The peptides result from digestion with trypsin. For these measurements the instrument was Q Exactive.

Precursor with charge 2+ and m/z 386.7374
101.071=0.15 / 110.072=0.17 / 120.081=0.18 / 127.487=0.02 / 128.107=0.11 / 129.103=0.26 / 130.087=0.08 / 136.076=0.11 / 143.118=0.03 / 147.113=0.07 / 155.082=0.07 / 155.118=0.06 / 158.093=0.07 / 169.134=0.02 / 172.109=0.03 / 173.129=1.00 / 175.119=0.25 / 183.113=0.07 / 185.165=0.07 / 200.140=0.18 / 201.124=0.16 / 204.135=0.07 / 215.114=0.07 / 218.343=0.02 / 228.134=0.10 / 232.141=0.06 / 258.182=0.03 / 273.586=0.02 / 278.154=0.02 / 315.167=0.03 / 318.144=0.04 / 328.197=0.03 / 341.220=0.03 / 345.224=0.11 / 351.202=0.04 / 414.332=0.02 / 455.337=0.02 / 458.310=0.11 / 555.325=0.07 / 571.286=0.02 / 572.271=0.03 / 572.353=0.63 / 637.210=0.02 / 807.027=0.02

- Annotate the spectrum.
  175.119 (y1 +R) | 232.141 (y2 +G) | 345.224 (y3 +I) | 458.310 (y4 +L) | 572.353 (y5 +N) | 201.124 (b2 +TV) | 315.167 (b3 +N) | 158.093 (y1-NH3) | 215.114 (y2-NH3) | 328.197 (y3-NH3) | 555.325 (y5-NH3) | 183.113 (b2-H2O) | 173.129 (a2) | 200.140 (internal-NL-CO) | 228.134 (internal-NL) | 341.220 (internal-NLI)

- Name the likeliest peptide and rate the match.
  TVNLIGR [0.99]

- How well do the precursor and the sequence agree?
  Compared with the calculated m/z (386.7374), the error amounts to -0.1 ppm.

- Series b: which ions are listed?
  b2 and b3.

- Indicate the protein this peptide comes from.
  Dihydroorotate reductase PyrE (NCU06532, Q7S895), residues 418 to 424.

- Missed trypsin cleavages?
  It has none.